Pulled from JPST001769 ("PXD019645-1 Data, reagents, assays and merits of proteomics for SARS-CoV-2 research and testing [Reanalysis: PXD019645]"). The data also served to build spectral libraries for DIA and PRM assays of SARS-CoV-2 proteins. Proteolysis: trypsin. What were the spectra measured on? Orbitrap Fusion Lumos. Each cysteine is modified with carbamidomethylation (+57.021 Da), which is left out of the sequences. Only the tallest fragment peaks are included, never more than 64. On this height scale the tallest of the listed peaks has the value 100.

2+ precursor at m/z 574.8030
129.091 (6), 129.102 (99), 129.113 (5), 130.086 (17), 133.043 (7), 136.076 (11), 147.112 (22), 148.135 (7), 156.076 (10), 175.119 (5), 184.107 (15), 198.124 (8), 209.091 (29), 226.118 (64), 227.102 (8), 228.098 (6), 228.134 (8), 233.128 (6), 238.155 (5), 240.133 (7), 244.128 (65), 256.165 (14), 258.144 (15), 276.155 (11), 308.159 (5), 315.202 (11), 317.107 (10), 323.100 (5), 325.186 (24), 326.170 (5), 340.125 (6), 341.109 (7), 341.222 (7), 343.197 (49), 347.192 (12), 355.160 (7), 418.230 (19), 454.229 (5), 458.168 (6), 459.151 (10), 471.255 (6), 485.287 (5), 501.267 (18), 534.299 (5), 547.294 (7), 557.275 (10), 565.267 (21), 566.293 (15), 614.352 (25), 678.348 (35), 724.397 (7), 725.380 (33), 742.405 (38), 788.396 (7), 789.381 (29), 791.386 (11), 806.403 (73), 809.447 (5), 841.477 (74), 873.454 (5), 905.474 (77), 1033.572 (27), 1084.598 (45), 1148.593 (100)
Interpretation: DKVQLM(+15.99)AAEK (99%)
Mods: oxidation on M6
Elemental formula: C48H85N13O17S
Calculated mass: 1147.5907 Da
Explained intensity: 75%
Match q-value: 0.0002
Measured neutral mass: 1147.591 Da
Ions assigned:
129.102,y1-H2O+
130.086,y1-NH3+
147.112,y1+
226.118,b2-H2O+
227.102,b2-NH3+
228.134,internal VQ
244.128,b2+
258.144,y2-H2O+
276.155,y2+
315.202,a3+
325.186,b3-H2O+
326.170,b3-NH3+
343.197,b3+
347.192,y3+
418.230,y4+
454.229,b4-NH3+
471.255,b4+
501.267,y5-CH4SO+
565.267,y5+
566.293,parent-NH3++
614.352,y6-CH4SO+
678.348,y6+
742.405,y7-CH4SO+
788.396,y7-H2O+
789.381,y7-NH3+
806.403,y7+
809.447,b8-CH4SO+
841.477,y8-CH4SO+
873.454,b8+
905.474,y8+
1033.572,y9+
1148.593,parent+